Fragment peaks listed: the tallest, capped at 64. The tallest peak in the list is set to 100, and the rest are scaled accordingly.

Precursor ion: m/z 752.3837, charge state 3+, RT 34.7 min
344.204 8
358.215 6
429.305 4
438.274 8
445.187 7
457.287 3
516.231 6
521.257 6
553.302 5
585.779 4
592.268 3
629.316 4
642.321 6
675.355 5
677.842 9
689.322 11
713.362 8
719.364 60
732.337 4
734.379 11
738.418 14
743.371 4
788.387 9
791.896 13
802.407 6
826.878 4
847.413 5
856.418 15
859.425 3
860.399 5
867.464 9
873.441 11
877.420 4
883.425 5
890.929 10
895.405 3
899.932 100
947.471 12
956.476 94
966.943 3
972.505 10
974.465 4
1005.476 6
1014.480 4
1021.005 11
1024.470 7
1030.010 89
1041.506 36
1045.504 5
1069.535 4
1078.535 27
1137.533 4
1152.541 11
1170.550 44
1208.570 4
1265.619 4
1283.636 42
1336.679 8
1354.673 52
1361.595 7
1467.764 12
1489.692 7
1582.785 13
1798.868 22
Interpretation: VPFISEDIALEC[Propionamide]EGKDKYK (0.90)
Intensity explained: 83%; Bonds covered: 15 of 18; Taxon: Arabidopsis thaliana
Identified fragments:
| m/z | ion |
|---|---|
| 438.274 | y3 |
| 553.302 | y4 |
| 738.418 | y6 |
| 867.464 | y7 |
| 1041.506 | y8 |
| 521.257 | y8^2 |
| 1170.550 | y9 |
| 585.779 | y9^2 |
| 1283.636 | y10 |
| 642.321 | y10^2 |
| 1354.673 | y11 |
| 677.842 | y11^2 |
| 1467.764 | y12 |
| 734.379 | y12^2 |
| 1582.785 | y13 |
| 791.896 | y13^2 |
| 856.418 | y14^2 |
| 1798.868 | y15 |
| 899.932 | y15^2 |
| 956.476 | y16^2 |
| 1030.010 | y17^2 |
| 1078.535 | y18^2 |
| 719.364 | y18^3 |
| 457.287 | b4 |
| 788.387 | b7 |
| 972.505 | b9 |
| 1024.470 | y8-NH3 |
| 1152.541 | y9-H2O |
| 1265.619 | y10-H2O |
| 847.413 | y14-H2O^2 |
| 890.929 | y15-H2O^2 |
| 947.471 | y16-H2O^2 |
| 1021.005 | y17-H2O^2 |
| 1069.535 | y18-H2O^2 |
| 358.215 | int PFI |

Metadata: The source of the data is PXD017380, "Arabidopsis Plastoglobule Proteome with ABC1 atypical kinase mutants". Sample source (organism): Arabidopsis thaliana. Conditions of this sample: strain: Col-0; time: 2.5 weeks growth; medium: soil, 16 hour photoperiod. The peptides come from proteins digested with trypsin. Tandem mass spectra were obtained on Q Exactive.